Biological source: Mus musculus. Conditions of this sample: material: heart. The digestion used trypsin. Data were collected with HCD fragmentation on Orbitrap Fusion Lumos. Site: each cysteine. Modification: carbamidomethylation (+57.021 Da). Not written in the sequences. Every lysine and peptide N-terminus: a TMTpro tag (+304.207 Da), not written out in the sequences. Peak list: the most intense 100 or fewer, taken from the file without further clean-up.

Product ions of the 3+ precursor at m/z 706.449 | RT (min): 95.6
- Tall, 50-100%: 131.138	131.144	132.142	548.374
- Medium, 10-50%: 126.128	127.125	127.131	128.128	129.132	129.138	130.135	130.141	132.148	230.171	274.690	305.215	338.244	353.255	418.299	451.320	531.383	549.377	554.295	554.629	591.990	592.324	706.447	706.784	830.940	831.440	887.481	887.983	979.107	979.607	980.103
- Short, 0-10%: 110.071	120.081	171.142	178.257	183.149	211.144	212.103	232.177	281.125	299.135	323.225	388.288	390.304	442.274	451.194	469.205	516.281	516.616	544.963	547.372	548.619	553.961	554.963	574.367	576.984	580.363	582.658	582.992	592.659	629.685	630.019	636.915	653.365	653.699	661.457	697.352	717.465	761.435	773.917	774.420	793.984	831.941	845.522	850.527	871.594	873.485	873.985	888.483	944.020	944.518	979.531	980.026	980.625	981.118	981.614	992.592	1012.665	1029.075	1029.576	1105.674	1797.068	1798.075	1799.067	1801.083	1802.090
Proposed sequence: IIWQFIKEK
Confidence in the match: 99%
Formula: C84[13C]21H168N16[15N]6O22
Monoisotopic mass: 2116.3230 Da
Bonds covered: 8 of 8
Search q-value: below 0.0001
Organism: Mus musculus
Observed mass: 2116.325 Da
Order not shown by the fragments: none
Annotated peaks: 451.320 is y(1) | 580.363 is y(2) | 1012.665 is y(3) | 636.915 is y(5)++ | 793.984 is y(7)++ | 850.527 is y(8)++ | 418.299 is b(1) | 531.383 is b(2) | 717.465 is b(3) | 845.522 is b(4) | 992.592 is b(5) | 1105.674 is b(6) | 390.304 is a(1) | 706.447 is precursor+++ | 120.081 is immonium F | 305.215 is whole tag | 126.128 is reporter ion | 127.125 is reporter ion | 127.131 is reporter ion | 128.128 is reporter ion | 129.132 is reporter ion | 129.138 is reporter ion | 130.135 is reporter ion | 130.141 is reporter ion | 131.138 is reporter ion | 131.144 is reporter ion | 132.142 is reporter ion | 132.148 is reporter ion | 706.784 is precursor+++ 13C